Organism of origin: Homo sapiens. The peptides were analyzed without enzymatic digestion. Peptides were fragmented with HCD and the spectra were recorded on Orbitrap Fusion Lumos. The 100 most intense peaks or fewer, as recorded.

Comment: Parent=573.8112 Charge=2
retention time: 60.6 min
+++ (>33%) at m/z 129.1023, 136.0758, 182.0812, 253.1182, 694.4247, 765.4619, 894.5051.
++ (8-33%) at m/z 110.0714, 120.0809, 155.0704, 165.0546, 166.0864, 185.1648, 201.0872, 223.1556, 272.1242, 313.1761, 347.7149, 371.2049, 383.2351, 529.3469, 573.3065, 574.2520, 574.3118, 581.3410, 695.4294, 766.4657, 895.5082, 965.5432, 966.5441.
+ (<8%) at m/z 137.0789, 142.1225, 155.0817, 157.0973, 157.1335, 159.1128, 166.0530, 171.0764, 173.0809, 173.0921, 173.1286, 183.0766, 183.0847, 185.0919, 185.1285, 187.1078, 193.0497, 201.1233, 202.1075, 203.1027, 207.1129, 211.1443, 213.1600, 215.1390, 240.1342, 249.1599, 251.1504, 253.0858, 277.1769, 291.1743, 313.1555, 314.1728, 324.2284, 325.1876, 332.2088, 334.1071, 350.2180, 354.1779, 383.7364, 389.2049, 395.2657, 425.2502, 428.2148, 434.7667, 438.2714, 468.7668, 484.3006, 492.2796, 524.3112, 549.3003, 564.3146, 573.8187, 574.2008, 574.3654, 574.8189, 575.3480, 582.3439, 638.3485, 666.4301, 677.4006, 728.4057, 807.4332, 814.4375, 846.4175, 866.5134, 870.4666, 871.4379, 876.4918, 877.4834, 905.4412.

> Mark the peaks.
immonium Y 136.0758
immonium Y+i 137.0789
int(LA-28) 157.1335
int(AE-28) 173.0921
y1 182.0812
int(AE-18) 183.0766
y1+i 183.0847
int(LA) 185.1285
int(AE) 201.0872
int(PL) 211.1443
b2-17 240.1342
y2 253.1182
int(AEA) 272.1242
b5(2+) 291.1743
int(LAE) 314.1728
int(PLL) 324.2284
int(NPL) 325.1876
b6(2+) 347.7149
b3-17 354.1779
b3 371.2049
b7(2+) 383.2351
b7(2+)+i 383.7364
int(PLLA) 395.2657
int(NPLL) 438.2714
int(PLLAE) 524.3112
b5-17 564.3146
b5 581.3410
b5+i 582.3439
a6 666.4301
b6-17 677.4006
b6 694.4247
b6+i 695.4294
b7 765.4619
b7+i 766.4657
a8 866.5134
b8-18 876.4918
b8-17 877.4834
b8 894.5051
b8+i 895.5082
b9 965.5432
b9+i 966.5441

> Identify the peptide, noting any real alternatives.
KQNPLLAEAY, almost certain